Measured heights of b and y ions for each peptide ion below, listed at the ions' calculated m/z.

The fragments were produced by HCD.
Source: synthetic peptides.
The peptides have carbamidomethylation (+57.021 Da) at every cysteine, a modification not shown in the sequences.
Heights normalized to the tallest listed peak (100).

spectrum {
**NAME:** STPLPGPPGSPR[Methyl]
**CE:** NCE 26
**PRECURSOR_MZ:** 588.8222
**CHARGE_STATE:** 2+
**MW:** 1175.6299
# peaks
189.087 (int. 4) (b2)
286.140 (int. 9) (b3)
312.677 (int. 11) (y6^2)
389.714 (int. 94) (y8^2)
399.224 (int. 16) (b4)
446.256 (int. 2) (y9^2)
494.782 (int. 41) (y10^2)
527.294 (int. 2) (y5)
545.306 (int. 1) (y11^2)
624.346 (int. 7) (y6)
681.368 (int. 6) (y7)
778.421 (int. 100) (y8)
891.505 (int. 3) (y9)
988.557 (int. 5) (y10)
}

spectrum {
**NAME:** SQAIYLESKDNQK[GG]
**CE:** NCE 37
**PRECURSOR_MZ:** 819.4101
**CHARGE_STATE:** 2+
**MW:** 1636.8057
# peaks
216.098 (int. 97) (b2)
261.156 (int. 14) (y1)
287.135 (int. 100) (b3)
389.214 (int. 5) (y2)
400.219 (int. 9) (b4)
503.257 (int. 6) (y3)
563.282 (int. 3) (b5)
618.284 (int. 5) (y4)
746.379 (int. 9) (y5)
833.411 (int. 16) (y6)
962.454 (int. 10) (y7)
1075.538 (int. 9) (y8)
1238.601 (int. 10) (y9)
1351.685 (int. 1) (y10)
1422.722 (int. 1) (y11)
}

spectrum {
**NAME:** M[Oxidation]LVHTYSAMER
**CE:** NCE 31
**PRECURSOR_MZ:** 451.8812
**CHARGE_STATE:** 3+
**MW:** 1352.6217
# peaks
175.119 (int. 22) (y1)
218.105 (int. 3) (y3^2)
249.131 (int. 1) (b4^2)
261.127 (int. 3) (b2)
299.655 (int. 1) (b5^2)
304.162 (int. 12) (y2)
360.195 (int. 8) (b3)
435.202 (int. 44) (y3)
497.254 (int. 4) (b4)
497.724 (int. 13) (y8^2)
506.239 (int. 42) (y4)
547.258 (int. 4) (y9^2)
593.271 (int. 100) (y5)
598.302 (int. 4) (b5)
603.800 (int. 2) (y10^2)
756.334 (int. 28) (y6)
857.382 (int. 24) (y7)
994.441 (int. 2) (y8)
}

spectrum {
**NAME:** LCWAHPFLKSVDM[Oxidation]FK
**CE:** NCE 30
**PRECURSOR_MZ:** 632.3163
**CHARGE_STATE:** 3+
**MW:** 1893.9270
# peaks
147.113 (int. 13) (y1)
274.122 (int. 63) (b2)
294.181 (int. 8) (y2)
435.723 (int. 2) (y7^2)
441.217 (int. 15) (y3)
456.713 (int. 2) (b7^2)
460.201 (int. 3) (b3)
492.265 (int. 2) (y8^2)
531.238 (int. 2) (b4)
556.244 (int. 10) (y4)
565.799 (int. 3) (y9^2)
614.326 (int. 42) (y10^2)
655.312 (int. 7) (y5)
668.297 (int. 10) (b5)
682.855 (int. 37) (y11^2)
718.374 (int. 26) (y12^2)
742.344 (int. 34) (y6)
811.413 (int. 100) (y13^2)
870.439 (int. 13) (y7)
891.429 (int. 43) (y14^2)
912.419 (int. 8) (b7)
983.523 (int. 3) (y8)
1025.503 (int. 7) (b8)
1130.591 (int. 5) (y9)
1227.644 (int. 39) (y10)
}

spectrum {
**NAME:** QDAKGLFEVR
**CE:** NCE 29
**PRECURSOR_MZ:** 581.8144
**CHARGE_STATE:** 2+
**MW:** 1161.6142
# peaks
175.119 (int. 21) (y1)
244.093 (int. 16) (b2)
274.187 (int. 16) (y2)
315.130 (int. 13) (b3)
403.230 (int. 8) (y3)
424.753 (int. 8) (y7^2)
460.272 (int. 37) (y8^2)
517.785 (int. 3) (y9^2)
550.298 (int. 32) (y4)
663.382 (int. 13) (y5)
720.404 (int. 100) (y6)
848.499 (int. 18) (y7)
919.536 (int. 24) (y8)
}

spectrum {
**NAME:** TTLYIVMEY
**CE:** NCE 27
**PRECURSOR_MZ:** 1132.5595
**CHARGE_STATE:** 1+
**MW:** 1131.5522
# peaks
311.124 (int. 10) (y2)
316.187 (int. 46) (b3)
442.164 (int. 9) (y3)
479.250 (int. 100) (b4)
541.233 (int. 6) (y4)
592.334 (int. 68) (b5)
654.317 (int. 9) (y5)
691.403 (int. 45) (b6)
822.443 (int. 10) (b7)
}

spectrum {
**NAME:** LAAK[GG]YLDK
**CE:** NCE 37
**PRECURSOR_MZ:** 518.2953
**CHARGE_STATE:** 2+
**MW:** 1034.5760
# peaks
147.113 (int. 40) (y1)
185.128 (int. 79) (b2)
262.140 (int. 61) (y2)
375.224 (int. 36) (y3)
538.287 (int. 100) (y4)
661.367 (int. 24) (b5)
780.425 (int. 42) (y5)
851.462 (int. 87) (y6)
922.499 (int. 74) (y7)
}

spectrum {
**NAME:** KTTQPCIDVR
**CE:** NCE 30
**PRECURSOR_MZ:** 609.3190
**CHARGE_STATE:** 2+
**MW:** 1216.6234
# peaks
175.119 (int. 10) (y1)
230.150 (int. 5) (b2)
274.187 (int. 100) (y2)
331.198 (int. 2) (b3)
380.195 (int. 6) (y6^2)
389.214 (int. 3) (y3)
459.256 (int. 6) (b4)
662.329 (int. 3) (y5)
759.382 (int. 70) (y6)
829.424 (int. 2) (b7)
887.440 (int. 10) (y7)
944.451 (int. 46) (b8)
988.488 (int. 32) (y8)
1089.536 (int. 31) (y9)
}